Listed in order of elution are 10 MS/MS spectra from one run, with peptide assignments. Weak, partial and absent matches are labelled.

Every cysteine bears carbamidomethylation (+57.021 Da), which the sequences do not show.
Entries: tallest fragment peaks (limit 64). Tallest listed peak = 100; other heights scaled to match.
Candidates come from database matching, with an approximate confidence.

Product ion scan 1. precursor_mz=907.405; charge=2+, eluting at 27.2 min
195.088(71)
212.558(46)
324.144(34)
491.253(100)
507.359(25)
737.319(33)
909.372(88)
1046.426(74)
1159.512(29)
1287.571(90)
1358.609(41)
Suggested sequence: HGFNAGALHGDMDQTSR
Est. probability: 0.99
Calculated mass: 1812.7962 Da | Bond coverage: 8 of 16 | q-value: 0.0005 | Observed mass: 1812.795 Da
Assignments: 491.253 = y4, 1287.571 = y12, 909.372 = y8, 1046.426 = y9, 195.088 = b2, 1358.609 = y13, 324.144 = b3-H2O, 737.319 = y6, 1159.512 = y10

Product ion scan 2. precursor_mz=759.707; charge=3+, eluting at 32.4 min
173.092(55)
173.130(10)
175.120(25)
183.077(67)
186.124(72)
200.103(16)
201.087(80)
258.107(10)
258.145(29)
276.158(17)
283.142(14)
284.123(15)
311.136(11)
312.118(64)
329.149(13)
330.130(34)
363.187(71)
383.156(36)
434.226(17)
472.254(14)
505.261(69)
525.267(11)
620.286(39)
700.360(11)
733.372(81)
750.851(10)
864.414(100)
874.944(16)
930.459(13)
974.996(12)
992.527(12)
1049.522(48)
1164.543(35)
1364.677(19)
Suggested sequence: EAEAQGKGAASLDGKMIDAASEK
Est. probability: 0.99
Calculated mass: 2276.0954 Da | Bond coverage: 13 of 22 | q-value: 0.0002 | Observed mass: 2276.099 Da
Assignments: 864.414 = y8, 733.372 = y7, 201.087 = b2, 186.124 = int GK, 363.187 = y3, 505.261 = y5, 183.077 = b2-H2O, 312.118 = b3-H2O, 173.092 = a2, 1049.522 = y10, 620.286 = y6, 383.156 = b4-H2O, 1164.543 = y11, 330.130 = b3, 258.145 = y2-H2O, 1364.677 = y13, 276.158 = y2, 434.226 = y4, 874.944 = y18++, 200.103 = int AQ, 930.459 = y19-NH3++, 525.267 = y10++, 258.107 = int DAA

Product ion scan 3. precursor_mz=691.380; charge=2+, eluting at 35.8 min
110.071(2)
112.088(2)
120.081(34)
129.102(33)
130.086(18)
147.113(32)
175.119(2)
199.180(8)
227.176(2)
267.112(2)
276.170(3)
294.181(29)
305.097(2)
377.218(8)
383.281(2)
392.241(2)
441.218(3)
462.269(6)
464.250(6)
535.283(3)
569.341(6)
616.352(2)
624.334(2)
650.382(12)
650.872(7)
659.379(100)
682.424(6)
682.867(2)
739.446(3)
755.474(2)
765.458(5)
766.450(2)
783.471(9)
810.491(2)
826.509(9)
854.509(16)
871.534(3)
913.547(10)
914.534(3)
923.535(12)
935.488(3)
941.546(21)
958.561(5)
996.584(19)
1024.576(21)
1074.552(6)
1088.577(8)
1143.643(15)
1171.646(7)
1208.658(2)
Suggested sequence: IIRGELTASM(ox)FK
Est. probability: 0.99
Calculated mass: 1380.7435 Da | Bond coverage: 9 of 11 | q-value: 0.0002 | Observed mass: 1380.745 Da
Assignments: 659.379 = precursor-CH4SO++, 120.081 = imm(F), 129.102 = y1-H2O, 147.113 = y1, 294.181 = y2, 1024.576 = b10-CH4SO, 941.546 = b9, 130.086 = y1-NH3, 854.509 = b8, 923.535 = b9-H2O, 913.547 = a9, 826.509 = a8, 783.471 = b7, 1088.577 = b10, 199.180 = a2, 377.218 = y3-CH4SO, 1171.646 = b11-CH4SO, 569.341 = b5, 464.250 = y4-CH4SO, 462.269 = b9-H2O++, 682.424 = b6, 765.458 = b7-H2O, 935.488 = y9-CH4SO, 276.170 = y2-H2O, 441.218 = y3, 682.867 = precursor-NH3++, 383.281 = b3, 392.241 = b7++, 755.474 = a7, 227.176 = b2, 112.088 = imm(R-NH3), 766.450 = b7-NH3

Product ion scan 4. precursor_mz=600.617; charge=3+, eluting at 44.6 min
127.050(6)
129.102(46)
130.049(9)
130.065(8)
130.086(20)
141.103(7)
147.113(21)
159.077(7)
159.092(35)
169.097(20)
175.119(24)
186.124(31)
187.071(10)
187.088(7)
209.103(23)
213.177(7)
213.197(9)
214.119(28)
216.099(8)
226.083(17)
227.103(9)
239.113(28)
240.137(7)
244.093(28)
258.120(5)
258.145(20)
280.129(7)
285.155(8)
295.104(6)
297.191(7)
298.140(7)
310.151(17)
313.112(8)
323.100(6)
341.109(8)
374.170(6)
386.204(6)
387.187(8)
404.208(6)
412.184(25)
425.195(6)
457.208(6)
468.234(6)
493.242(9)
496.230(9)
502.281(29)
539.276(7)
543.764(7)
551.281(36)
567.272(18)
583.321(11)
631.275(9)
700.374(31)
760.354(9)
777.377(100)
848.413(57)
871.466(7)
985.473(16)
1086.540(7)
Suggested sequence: GGENVAWTHAPEFQEK
Est. probability: 0.99
Calculated mass: 1798.8275 Da | Bond coverage: 8 of 15 | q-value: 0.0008 | Observed mass: 1798.829 Da
Assignments: 777.377 = y6, 848.413 = y7, 129.102 = y1-H2O, 551.281 = y4, 159.092 = imm(W), 186.124 = int NV-CO, 244.093 = b3, 239.113 = int TH, 214.119 = int NV, 209.103 = int HA, 147.113 = y1, 258.145 = y2-H2O, 169.097 = int AP, 130.086 = y1-NH3, 226.083 = b3-H2O, 310.151 = int THA, 985.473 = y8, 187.071 = int GE, 493.242 = y8++, 760.354 = y6-NH3, 227.103 = int PE, 631.275 = int PEFQE, 496.230 = int AWTH, 387.187 = y3-NH3, 285.155 = int NVA, 216.099 = a3, 341.109 = b4-NH3, 159.077 = int GE-CO, 280.129 = int APE-H2O, 298.140 = int APE, 543.764 = y9++, 141.103 = int AP-CO, 374.170 = int PEF, 386.204 = y3-H2O, 457.208 = b5, 425.195 = int WTH

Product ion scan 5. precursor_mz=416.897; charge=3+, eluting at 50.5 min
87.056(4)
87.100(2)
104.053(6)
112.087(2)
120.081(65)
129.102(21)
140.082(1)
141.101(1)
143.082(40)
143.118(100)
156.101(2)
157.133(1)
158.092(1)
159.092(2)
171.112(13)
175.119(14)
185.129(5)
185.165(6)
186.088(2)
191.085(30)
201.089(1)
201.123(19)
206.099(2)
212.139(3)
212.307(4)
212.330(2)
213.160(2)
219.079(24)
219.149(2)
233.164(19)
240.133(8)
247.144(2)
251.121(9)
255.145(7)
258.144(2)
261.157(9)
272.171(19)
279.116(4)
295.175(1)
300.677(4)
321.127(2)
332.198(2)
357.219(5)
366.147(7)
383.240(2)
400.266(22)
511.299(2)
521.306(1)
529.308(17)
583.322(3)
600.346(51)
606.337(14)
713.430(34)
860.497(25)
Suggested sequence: GLSMFLAEKPR
Est. probability: 0.50
Lower-ranked matches: GLSMFIAEKPR 0.50
I/L variants: identical fragment masses.
Observed mass: 1247.669 Da
Assignments (top candidate): 143.118 = a2, 120.081 = imm(F), 600.346 = y5, 713.430 = y6, 191.085 = int SM-CO, 860.497 = y7, 219.079 = int SM, 400.266 = y3, 233.164 = int FL-CO, 272.171 = y2, 201.123 = int LS, 529.308 = y4, 175.119 = y1, 171.112 = b2, 261.157 = int FL, 251.121 = int MF-CO, 240.133 = b3-H2O, 366.147 = int SMF, 255.145 = y2-NH3, 104.053 = imm(M), 357.219 = y6++, 185.129 = int LA, 279.116 = int MF, 300.677 = y5++, 583.322 = y5-NH3, 383.240 = y3-NH3, 332.198 = int FLA, 112.087 = imm(R-NH3), 258.144 = b3, 511.299 = y4-H2O, 158.092 = y1-NH3, 157.133 = int LA-CO, 201.089 = int AE

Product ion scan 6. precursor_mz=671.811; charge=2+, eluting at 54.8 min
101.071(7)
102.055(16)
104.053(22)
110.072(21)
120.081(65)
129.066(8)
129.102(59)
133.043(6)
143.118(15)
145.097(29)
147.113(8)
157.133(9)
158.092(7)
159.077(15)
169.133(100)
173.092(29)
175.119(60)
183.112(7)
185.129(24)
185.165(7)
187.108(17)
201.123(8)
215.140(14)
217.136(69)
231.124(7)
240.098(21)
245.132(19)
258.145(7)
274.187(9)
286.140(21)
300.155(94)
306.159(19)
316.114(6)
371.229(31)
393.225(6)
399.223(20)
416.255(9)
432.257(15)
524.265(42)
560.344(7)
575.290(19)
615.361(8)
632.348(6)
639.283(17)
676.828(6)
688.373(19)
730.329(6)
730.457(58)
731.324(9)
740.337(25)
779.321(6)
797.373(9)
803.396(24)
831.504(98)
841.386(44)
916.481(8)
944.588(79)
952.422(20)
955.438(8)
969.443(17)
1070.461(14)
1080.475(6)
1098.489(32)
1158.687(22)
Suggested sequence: LMEQTTDMFAR
Est. probability: 0.99
Calculated mass: 1341.6057 Da | Bond coverage: 7 of 10 | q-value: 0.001 | Observed mass: 1341.607 Da
Assignments: 217.136 = a2, 120.081 = imm(F), 175.119 = y1, 841.386 = y7, 524.265 = y4, 1098.489 = y9, 740.337 = y6, 104.053 = imm(M), 952.422 = y8-NH3, 245.132 = b2, 969.443 = y8, 102.055 = imm(E), 101.071 = imm(Q), 158.092 = y1-NH3, 393.225 = y3, 1080.475 = y9-H2O

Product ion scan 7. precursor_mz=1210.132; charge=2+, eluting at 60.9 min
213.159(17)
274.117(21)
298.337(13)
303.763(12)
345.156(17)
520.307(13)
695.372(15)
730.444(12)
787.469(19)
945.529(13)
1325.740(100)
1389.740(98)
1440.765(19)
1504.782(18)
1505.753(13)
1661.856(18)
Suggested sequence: IVSWATTGVDPSIM(ox)GTGPISASKK
Est. probability: 0.90
Calculated mass: 2418.2465 Da | Bond coverage: 7 of 23 | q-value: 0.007 | Observed mass: 2418.249 Da
Assignments: 1325.740 = y14-CH4SO, 1389.740 = y14, 274.117 = int SW, 787.469 = y8, 1440.765 = y15-CH4SO, 1504.782 = y15, 345.156 = int SWA, 213.159 = b2, 695.372 = y14++, 520.307 = y5, 945.529 = y10, 730.444 = y7

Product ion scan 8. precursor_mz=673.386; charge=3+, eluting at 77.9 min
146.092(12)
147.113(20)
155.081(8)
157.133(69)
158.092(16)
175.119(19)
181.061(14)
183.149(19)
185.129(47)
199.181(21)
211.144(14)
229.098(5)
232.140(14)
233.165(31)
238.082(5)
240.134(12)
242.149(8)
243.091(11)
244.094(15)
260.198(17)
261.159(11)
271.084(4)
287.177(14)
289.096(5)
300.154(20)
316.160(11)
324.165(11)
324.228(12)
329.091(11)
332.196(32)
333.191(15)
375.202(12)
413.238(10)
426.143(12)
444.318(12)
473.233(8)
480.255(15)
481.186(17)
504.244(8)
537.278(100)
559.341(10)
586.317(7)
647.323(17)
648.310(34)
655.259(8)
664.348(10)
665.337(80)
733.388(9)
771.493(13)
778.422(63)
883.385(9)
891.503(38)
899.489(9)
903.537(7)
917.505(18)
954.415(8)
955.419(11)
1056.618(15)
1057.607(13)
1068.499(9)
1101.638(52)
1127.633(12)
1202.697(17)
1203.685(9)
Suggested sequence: AIFINEKTPILIQGFTGR
Est. probability: 0.99
Calculated mass: 2017.1360 Da | Bond coverage: 12 of 17 | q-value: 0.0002 | Observed mass: 2017.136 Da
Assignments: 537.278 = y5, 665.337 = y6, 157.133 = a2, 778.422 = y7, 1101.638 = y10, 185.129 = b2, 891.503 = y8, 648.310 = y6-NH3, 332.196 = b3, 233.165 = int IF-CO, 175.119 = y1, 183.149 = int PI-CO, 917.505 = b8, 1202.697 = y11, 647.323 = y6-H2O, 158.092 = y1-NH3, 244.094 = int NE, 480.255 = y4, 333.191 = y3, 232.140 = y2, 211.144 = int PI, 1127.633 = b10, 324.228 = int PIL, 375.202 = int FIN, 324.165 = y6-H2O++, 261.159 = int IF, 316.160 = y3-NH3, 899.489 = b8-H2O, 504.244 = int FINE, 473.233 = int NEKT, 242.149 = int IQ
Apparently also in the isolation window: QCGPMVLDALIK (2+), giving 147.113 = y1, 260.198 = y2, 289.096 = b2, 444.318 = y4, 559.341 = y5, 771.493 = y7, 1056.618 = y10

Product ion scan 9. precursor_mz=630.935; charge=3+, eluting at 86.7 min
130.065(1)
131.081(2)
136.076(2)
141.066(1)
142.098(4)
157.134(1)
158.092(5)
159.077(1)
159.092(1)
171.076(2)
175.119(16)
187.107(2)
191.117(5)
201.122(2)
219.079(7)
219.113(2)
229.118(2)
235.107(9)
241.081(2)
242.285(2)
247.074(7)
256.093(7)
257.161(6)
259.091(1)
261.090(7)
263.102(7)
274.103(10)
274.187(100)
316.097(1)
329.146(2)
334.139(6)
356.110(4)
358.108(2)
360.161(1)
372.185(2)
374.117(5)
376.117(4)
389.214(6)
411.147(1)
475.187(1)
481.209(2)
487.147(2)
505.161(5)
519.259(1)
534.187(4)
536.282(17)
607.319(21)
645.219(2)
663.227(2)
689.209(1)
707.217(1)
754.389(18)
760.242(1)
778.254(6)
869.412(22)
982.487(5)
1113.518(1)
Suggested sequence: AADM(ox)EEDMLDFAFDVR
Est. probability: 0.99
Calculated mass: 1889.7812 Da | Bond coverage: 11 of 15 | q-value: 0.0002 | Observed mass: 1889.783 Da
Assignments: 274.187 = y2, 869.412 = y7, 607.319 = y5, 754.389 = y6, 536.282 = y4, 175.119 = y1, 235.107 = int DF-CO, 247.074 = int DM, 219.079 = int DM-CO, 263.102 = int DF, 389.214 = y3, 778.254 = b7, 257.161 = y2-NH3, 334.139 = int DFA, 982.487 = y8, 191.117 = int FA-CO, 505.161 = int EEDM, 158.092 = y1-NH3, 374.117 = int EED, 356.110 = int EED-H2O, 376.117 = int EDM, 534.187 = b5, 229.118 = int LD, 241.081 = int EE-H2O, 201.122 = int LD-CO, 358.108 = int EDM-H2O, 219.113 = int FA, 663.227 = b6, 481.209 = int DFAF, 372.185 = y3-NH3, 645.219 = b6-H2O, 259.091 = int EE, 519.259 = y4-NH3, 760.242 = b7-H2O, 360.161 = int DML, 475.187 = int DMLD

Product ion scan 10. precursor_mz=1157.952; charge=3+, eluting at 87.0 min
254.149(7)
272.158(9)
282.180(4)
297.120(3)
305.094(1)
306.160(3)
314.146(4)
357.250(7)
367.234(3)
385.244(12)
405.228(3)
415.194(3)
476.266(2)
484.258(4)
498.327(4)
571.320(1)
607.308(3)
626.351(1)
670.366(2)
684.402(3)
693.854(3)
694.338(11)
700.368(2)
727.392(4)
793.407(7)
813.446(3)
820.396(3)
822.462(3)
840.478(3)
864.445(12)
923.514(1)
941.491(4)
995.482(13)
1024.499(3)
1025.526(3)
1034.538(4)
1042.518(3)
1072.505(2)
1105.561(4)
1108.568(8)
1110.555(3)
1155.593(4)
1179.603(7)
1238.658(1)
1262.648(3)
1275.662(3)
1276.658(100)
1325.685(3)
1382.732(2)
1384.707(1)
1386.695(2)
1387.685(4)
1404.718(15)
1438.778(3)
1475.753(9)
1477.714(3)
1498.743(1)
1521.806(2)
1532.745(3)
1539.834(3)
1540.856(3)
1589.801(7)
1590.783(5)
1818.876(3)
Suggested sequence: LSAIIWEGPKETLTLTENAQPALM(ox)AVSVAVM(ox)R
Est. probability: 0.90
Calculated mass: 3470.8153 Da | Bond coverage: 15 of 31 | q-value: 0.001 | Observed mass: 3470.834 Da
Assignments: 1276.658 = y12, 1404.718 = y13, 995.482 = y9, 385.244 = b4, 694.338 = y13-NH3++, 1475.753 = y14, 272.158 = b3, 1108.568 = y10, 1589.801 = y15, 254.149 = b3-H2O, 1179.603 = y11, 498.327 = b5, 282.180 = int PAL, 1034.538 = b19++, 1387.685 = y13-NH3, 367.234 = b4-H2O, 813.446 = b7, 1539.834 = b14, 1325.685 = b12, 693.854 = y13-H2O++, 1438.778 = b13, 684.402 = b6, 1025.526 = b19-H2O++, 670.366 = int PKETLT, 1386.695 = y13-H2O, 1521.806 = b14-H2O

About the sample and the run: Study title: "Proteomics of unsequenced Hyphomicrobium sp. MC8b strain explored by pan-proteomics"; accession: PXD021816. The sample originates from Hyphomicrobium sp. MC8b. Sample conditions: strain: MC8b; material: cells; medium: mineral minimal medium; time: exponential phase; genome: PRJEB40967. Protein digestion was performed with trypsin. Which instrument? Q Exactive HF.